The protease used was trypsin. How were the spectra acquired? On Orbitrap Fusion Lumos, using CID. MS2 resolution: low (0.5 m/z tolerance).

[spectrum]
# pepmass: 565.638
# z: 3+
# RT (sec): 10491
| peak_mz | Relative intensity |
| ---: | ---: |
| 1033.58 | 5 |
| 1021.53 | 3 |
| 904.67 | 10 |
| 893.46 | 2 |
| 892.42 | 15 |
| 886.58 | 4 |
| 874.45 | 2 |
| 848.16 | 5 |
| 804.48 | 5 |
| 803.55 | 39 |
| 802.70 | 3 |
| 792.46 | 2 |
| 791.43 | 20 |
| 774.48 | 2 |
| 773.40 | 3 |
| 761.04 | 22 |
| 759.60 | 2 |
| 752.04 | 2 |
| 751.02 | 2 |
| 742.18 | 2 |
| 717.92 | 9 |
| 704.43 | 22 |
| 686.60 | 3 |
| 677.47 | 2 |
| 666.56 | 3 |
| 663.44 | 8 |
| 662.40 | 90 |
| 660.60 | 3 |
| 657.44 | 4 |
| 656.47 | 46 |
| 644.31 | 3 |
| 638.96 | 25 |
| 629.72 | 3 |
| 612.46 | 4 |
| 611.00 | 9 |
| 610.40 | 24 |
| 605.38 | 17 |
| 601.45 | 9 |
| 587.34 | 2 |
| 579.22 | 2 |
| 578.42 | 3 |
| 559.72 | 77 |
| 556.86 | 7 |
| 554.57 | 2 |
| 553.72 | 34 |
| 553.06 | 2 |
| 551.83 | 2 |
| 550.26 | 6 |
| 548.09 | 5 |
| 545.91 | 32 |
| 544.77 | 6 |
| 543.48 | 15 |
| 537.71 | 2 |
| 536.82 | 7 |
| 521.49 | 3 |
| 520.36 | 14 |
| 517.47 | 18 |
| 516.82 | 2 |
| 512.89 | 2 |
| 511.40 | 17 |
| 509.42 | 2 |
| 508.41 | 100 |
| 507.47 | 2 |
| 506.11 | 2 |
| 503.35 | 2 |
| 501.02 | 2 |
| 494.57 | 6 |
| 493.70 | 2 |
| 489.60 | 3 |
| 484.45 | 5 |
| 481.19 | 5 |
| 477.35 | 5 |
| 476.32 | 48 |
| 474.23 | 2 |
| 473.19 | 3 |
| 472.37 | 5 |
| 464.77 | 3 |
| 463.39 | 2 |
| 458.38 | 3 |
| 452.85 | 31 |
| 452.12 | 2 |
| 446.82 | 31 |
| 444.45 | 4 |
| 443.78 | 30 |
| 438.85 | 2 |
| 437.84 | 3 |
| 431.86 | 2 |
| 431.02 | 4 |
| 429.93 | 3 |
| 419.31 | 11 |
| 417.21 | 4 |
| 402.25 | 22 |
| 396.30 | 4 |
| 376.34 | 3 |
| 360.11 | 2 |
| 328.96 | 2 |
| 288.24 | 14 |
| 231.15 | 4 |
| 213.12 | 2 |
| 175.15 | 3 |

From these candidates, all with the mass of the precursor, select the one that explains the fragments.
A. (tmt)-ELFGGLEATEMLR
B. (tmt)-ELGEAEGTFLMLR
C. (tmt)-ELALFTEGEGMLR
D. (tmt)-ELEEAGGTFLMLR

(tmt)-ELALFTEGEGMLR (C).

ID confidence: very high
Fragment assignments: y1 (175.15); y2 (288.24); y7++ (396.30); y3-NH3 (402.25); y3 (419.31); b6-H2O++ (443.78); y8++ (446.82); b6++ (452.85); b2 (472.37); y4 (476.32); y4 M+1 (477.35); b7-H2O++ (508.41); y9-H2O++ (511.40); b7++ (517.47); y9++ (520.36); b3 (543.48); b8++ (545.91); p-H2O+++ (559.72); b9-H2O++ (601.45); y5 (605.38); b9++ (610.40); y11++ (612.46); b10++ (638.96); b4 (656.47); b4 M+1 (657.44); y6 (662.40); y6 M+1 (663.44); b11++ (704.43); b12++ (761.04); y7 (791.43); y7 M+1 (792.46); b5 (803.55); b5 M+1 (804.48); b6-H2O (886.58); y8 (892.42); y8 M+1 (893.46); b6 (904.67); b7 (1033.58)